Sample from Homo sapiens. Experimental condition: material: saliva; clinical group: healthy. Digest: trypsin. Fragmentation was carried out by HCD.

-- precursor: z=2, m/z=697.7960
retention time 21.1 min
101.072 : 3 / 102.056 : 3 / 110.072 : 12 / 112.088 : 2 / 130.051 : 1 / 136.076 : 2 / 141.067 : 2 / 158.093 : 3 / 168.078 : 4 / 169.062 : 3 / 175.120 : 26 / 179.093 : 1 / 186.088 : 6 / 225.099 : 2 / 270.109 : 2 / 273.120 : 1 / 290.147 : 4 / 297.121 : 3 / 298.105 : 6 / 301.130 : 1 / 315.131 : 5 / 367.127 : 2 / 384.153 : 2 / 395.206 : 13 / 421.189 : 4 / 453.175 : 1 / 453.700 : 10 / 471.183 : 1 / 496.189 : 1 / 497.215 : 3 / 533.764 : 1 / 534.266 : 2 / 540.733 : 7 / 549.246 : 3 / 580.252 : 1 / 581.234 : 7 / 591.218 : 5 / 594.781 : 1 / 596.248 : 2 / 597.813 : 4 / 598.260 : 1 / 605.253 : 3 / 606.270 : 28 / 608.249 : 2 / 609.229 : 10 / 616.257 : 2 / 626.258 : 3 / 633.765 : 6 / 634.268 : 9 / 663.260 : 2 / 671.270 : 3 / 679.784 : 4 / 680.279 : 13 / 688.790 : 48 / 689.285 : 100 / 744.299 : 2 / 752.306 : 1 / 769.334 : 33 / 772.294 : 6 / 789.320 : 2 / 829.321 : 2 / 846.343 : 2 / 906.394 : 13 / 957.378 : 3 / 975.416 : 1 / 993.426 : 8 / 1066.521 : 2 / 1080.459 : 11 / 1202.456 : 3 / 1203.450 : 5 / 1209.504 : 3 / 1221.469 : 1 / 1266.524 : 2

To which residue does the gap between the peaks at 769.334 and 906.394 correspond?
Delta = 137.060; match: histidine (H) (residue mass 137.059).

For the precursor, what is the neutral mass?
1393.577 Da; that is (m/z − 1.00728) times 2.

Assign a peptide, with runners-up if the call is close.
* QGQ[Deamidated]SSHYGQMDR | 0.99

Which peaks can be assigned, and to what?
101.072	a1
110.072	Imm-H
112.088	Imm-R-17
136.076	Imm-Y
158.093	a2
168.078	b2-18
169.062	b2-17
175.120	y1
186.088	b2
225.099	int SH
273.120	y2-17
290.147	y2
297.121	b3-18
298.105	b3-17
301.130	int HY
315.131	b3
384.153	b4-18
421.189	y3
453.700	y7^2
471.183	b5-18
497.215	y8^2
540.733	y9^2
549.246	y4
596.248	y10-18^2
598.260	a6
605.253	y10^2
606.270	y5
608.249	b6-18
609.229	b6-17
626.258	b6
633.765	y11^2
634.268	y11^2 isotope
688.790	parent-18^2
689.285	parent-17^2
752.306	y6-17
769.334	y6
772.294	b7-17
789.320	b7
829.321	b8-17
846.343	b8
906.394	y7
957.378	b9-17
975.416	y8-18
993.426	y8
1080.459	y9
1202.456	b11-18
1203.450	b11-17
1209.504	y10
1266.524	y11

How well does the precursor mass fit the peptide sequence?
Theoretical m/z 697.7913; mass error +6.7 ppm.